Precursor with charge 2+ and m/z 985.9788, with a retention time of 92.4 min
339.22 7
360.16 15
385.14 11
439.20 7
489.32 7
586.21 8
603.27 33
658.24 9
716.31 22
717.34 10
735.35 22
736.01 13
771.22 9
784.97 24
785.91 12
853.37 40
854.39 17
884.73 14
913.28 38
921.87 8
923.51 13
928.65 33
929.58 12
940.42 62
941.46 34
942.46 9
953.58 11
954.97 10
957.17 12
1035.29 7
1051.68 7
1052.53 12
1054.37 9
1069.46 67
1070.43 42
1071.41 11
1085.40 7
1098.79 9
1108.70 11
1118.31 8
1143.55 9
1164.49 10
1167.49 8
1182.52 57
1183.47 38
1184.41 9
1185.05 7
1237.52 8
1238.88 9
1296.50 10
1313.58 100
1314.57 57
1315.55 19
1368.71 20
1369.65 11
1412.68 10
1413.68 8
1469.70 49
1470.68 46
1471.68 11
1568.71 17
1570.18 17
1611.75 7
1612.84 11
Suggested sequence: DSSIVGVMIESHINEGRQ 0.99
Theoretical neutral mass: 1969.9527 Da
Mass error: -4.9 ppm
Explained intensity: 73%
Order not shown by the fragments: S2-I4, G16-Q18
Annotation: 360.16 = y3, 385.14 = b4-H2O, 489.32 = y4, 586.21 = y5-NH3, 603.27 = y5, 658.24 = b7, 716.31 = y6, 717.34 = y6 M+1, 735.35 = y13^2+, 784.97 = y14^2+, 853.37 = y7, 854.39 = y7 M+1, 928.65 = y17^2+, 940.42 = y8, 941.46 = y8 M+1, 1052.53 = y9-NH3, 1069.46 = y9, 1070.43 = y9 M+1, 1164.49 = y10-H2O, 1182.52 = y10, 1183.47 = y10 M+1, 1237.52 = b12-H2O, 1296.50 = y11-NH3, 1313.58 = y11, 1314.57 = y11 M+1, 1368.71 = b13, 1369.65 = b13 M+1, 1412.68 = y12, 1413.68 = y12 M+1, 1469.70 = y13, 1470.68 = y13 M+1, 1568.71 = y14, 1611.75 = b15

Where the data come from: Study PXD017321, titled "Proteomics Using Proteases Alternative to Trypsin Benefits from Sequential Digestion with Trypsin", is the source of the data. The sample under study is from Schizosaccharomyces pombe OY26. The sample: strain: oy26; material: whole cell lysate; extract: in-gel digest with AspN. Cleaved with Asp-N. Instrument: LTQ Orbitrap Elite, CID. MS2 resolution: low (0.5 m/z tolerance).